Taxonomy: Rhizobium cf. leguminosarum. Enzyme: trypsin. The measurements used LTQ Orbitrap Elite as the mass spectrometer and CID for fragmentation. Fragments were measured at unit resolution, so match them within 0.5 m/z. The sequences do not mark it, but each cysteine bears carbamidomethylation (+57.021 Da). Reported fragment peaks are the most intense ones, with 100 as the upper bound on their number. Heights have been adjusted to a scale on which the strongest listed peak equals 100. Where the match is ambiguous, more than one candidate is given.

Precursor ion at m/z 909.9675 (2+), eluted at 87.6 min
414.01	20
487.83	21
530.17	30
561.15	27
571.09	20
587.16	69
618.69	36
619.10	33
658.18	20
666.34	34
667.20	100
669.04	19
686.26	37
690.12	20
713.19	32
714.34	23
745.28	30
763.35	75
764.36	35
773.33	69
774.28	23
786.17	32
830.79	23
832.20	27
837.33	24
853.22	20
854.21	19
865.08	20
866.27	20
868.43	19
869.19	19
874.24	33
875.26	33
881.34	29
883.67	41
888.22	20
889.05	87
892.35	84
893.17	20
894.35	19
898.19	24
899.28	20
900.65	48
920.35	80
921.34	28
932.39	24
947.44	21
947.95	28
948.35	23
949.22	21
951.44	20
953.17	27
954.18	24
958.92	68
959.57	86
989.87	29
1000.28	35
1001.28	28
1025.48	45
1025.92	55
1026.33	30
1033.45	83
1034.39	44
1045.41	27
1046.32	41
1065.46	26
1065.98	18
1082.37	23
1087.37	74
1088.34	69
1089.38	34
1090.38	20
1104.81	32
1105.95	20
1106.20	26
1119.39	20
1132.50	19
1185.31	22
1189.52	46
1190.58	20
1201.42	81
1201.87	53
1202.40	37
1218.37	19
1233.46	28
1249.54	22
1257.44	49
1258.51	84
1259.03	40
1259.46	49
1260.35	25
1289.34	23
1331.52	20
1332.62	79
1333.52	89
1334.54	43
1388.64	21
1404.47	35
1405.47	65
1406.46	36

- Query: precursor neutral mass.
  Result 1817.920 Da; calc: (m/z − 1.00728) × 2.

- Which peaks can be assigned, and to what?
  530.17 = y5; 587.16 = y6 +G; 686.26 = y7 +V; 773.33 = y8 +S; 920.35 = y9 +F; 1033.45 = y10 +L; 1132.50 = y11 +V; 1189.52 = y12 +G; 1331.52 = y14 +AA; 666.34 = y14++; 1388.64 = y15 +G; 786.17 = b9; 1046.32 = b11 +LF; 881.34 = b10-H2O; 900.65 = precursor-H2O++; 774.28 = y8 iso1; 921.34 = y9 iso1; 1034.39 = y10 iso1; 1190.58 = y12 iso1

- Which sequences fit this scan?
  TAEEGAAGVLFSVGGALNR (firm)

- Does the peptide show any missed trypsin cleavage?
  The peptide contains none.

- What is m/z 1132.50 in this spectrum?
  The ion y11 accounts for m/z 1132.50: the last 11 residues (VLFSVGGALNR), charge 1+.